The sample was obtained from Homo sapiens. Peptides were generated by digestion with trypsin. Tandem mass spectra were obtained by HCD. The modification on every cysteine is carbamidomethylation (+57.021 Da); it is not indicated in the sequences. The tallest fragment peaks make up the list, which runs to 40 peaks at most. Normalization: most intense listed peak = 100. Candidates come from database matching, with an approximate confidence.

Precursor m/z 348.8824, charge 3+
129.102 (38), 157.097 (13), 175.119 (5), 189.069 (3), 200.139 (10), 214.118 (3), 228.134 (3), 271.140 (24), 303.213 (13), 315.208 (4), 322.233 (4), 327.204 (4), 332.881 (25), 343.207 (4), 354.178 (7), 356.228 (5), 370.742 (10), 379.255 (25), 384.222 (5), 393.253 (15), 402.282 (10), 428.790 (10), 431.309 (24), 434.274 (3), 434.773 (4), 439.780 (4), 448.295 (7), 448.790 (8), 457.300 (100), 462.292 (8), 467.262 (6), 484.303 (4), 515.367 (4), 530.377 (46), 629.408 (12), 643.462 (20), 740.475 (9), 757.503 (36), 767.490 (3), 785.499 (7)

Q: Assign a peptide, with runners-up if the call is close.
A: MGVNIVKRK
Estimated confidence: confident

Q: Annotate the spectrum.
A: 303.213 (y_2) | 431.309 (y_3) | 530.377 (y_4) | 643.462 (y_5) | 322.233 (y_5^2) | 757.503 (y_6) | 379.255 (y_6^2) | 428.790 (y_7^2) | 457.300 (y_8^2) | 189.069 (b_2) | 129.102 (y_1-H2O) | 740.475 (y_6-NH3) | 370.742 (y_6-NH3^2) | 448.790 (y_8-NH3^2) | 343.207 (p-NH3^3) | 157.097 (int GV) | 200.139 (int NI-CO) | 214.118 (int VN) | 228.134 (int NI) | 271.140 (int GVN) | 327.204 (int VNI) | 384.222 (int GVNI)

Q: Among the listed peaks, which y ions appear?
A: y2, y3, y4, y5, y6, y7 and y8.

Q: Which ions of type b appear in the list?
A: b2.

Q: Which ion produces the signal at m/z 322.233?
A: The peak at m/z 322.233 comes from y_5^2, that is, the last 5 residues (IVKRK), charge 2+.